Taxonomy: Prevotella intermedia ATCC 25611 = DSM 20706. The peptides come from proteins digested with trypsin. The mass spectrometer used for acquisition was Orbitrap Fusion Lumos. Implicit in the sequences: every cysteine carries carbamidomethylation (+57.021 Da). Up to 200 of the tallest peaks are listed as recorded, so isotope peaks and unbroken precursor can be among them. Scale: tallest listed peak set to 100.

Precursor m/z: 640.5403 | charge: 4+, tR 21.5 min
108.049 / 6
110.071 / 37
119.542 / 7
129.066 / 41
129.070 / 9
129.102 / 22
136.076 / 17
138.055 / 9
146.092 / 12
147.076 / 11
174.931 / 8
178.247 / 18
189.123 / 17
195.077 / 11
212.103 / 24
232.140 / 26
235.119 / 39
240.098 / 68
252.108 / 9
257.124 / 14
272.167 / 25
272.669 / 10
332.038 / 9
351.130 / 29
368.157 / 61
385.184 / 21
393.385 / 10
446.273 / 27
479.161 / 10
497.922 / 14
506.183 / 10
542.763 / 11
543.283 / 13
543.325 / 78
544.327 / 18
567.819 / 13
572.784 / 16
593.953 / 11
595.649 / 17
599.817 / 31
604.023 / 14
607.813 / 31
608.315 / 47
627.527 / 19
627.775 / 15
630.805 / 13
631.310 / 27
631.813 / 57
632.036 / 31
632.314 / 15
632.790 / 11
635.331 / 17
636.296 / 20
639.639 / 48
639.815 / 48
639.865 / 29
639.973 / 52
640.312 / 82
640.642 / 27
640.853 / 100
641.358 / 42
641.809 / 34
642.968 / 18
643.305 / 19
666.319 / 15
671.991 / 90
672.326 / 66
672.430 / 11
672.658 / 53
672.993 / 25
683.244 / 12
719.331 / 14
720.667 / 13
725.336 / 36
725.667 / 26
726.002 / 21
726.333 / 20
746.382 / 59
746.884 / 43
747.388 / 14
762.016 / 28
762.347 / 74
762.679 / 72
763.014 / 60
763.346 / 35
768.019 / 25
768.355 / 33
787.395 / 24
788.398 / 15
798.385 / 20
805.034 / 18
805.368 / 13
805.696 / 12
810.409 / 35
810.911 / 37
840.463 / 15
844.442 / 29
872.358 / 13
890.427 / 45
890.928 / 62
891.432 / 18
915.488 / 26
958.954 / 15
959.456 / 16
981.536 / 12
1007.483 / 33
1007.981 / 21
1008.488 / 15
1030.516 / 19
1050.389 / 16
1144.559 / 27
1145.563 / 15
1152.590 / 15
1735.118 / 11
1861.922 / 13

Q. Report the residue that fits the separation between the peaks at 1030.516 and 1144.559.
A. The gap amounts to 114.043; the matching residue is asparagine (N) at residue mass 114.043.

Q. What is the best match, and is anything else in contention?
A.
1) EQQCPHCGAPLHNDKDEPTIGR (confident)

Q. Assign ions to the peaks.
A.
  671.991 y18(3+)
  543.325 y5
  240.098 b2-H2O
  672.326 y18(3+)+i
  890.928 y16(2+)+i
  368.157 b3-H2O
  746.382 y13(2+)
  672.658 y18(3+)+2i
  890.427 y16(2+)
  746.884 y13(2+)+i
  129.066 int GA
  235.119 int PH
  110.071 H immonium
  810.911 y15(2+)+i
  725.336 y19(3+)
  810.409 y15(2+)
  1007.483 y18(2+)
  768.355 y20(3+)+i
  1144.559 y10
  446.273 y4
  915.488 y8
  725.667 y19(3+)+i
  232.140 y2
  768.019 y20(3+)
  672.993 y18(3+)+3i
  272.167 y5(2+)
  787.395 y7
  1007.981 y18(2+)+i
  726.002 y19(3+)+2i
  726.333 y19(3+)+3i
  1030.516 y9
  544.327 y5+i
  891.432 y16(2+)+2i
  572.784 y10(2+)
  1050.389 b9-H2O
  959.456 y17(2+)+i
  1145.563 y10+i
  1008.488 y18(2+)+2i
  958.954 y17(2+)
  788.398 y7+i
  497.922 y13(3+)
  257.124 int QQ
  747.388 y13(2+)+2i
  593.953 y16(3+)
  272.669 y5(2+)+i
  252.108 int HN